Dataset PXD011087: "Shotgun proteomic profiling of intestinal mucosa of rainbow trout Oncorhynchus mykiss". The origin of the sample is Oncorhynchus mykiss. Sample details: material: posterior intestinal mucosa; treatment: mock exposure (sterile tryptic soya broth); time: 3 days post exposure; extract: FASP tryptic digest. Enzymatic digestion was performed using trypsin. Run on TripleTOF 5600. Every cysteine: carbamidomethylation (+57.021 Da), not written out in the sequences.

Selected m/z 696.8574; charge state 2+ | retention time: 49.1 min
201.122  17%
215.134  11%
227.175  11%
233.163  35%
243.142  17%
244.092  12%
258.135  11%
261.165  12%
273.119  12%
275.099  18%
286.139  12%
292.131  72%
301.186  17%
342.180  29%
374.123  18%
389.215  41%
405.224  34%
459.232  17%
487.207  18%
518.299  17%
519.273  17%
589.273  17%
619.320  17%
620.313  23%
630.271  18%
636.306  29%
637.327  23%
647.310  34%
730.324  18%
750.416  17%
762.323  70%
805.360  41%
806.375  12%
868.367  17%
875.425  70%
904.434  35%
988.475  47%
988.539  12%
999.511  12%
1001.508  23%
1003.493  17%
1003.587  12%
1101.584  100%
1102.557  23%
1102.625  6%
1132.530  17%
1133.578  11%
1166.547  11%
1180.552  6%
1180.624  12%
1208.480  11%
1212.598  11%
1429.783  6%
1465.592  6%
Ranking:
1. YQLLIDEENQK: 99%
Modified residues: none
Calculated mass: 1391.6933 Da
Bonds covered: 6 of 10
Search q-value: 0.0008
Measured neutral mass: 1391.700 Da
Order taken from the database: Y1-Q2, N9-K11
Interpreted peaks:
1101.584: y9
292.131: b2
762.323: y6
875.425: y7
988.475: y8
389.215: y3
647.310: y5
630.271: y5-NH3
275.099: b2-NH3
374.123: int DEE
487.207: int IDEE
518.299: b4
244.092: int EN
227.175: int LL
1212.598: y10-NH3